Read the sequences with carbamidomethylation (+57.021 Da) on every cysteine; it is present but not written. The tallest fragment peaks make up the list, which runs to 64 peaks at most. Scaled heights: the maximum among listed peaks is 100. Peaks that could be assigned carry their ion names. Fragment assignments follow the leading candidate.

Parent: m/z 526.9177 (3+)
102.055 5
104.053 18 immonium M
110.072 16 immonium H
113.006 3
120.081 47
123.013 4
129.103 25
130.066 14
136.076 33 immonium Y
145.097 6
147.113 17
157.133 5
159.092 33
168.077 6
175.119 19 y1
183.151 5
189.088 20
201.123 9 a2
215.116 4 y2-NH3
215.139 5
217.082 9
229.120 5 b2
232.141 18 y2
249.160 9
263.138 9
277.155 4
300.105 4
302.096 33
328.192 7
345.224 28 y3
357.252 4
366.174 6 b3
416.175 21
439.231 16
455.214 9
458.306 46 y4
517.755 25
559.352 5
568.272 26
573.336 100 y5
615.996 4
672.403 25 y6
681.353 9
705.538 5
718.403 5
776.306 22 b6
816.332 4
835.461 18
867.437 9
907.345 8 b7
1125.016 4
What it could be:
1. LDHYSCMVDLLGR - secure
Mods: only the fixed ones
Monoisotopic mass: 1577.7330 Da
Backbone bonds with an ion: 9 of 12
Observed mass: 1577.731 Da
Order not shown by the fragments: L1-D2, Y4-C6

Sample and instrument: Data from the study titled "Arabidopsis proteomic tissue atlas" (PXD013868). Sample species: Arabidopsis thaliana. The enzyme used for digestion was trypsin. The peptide ions were fragmented by HCD; the mass spectrometer was Q Exactive HF.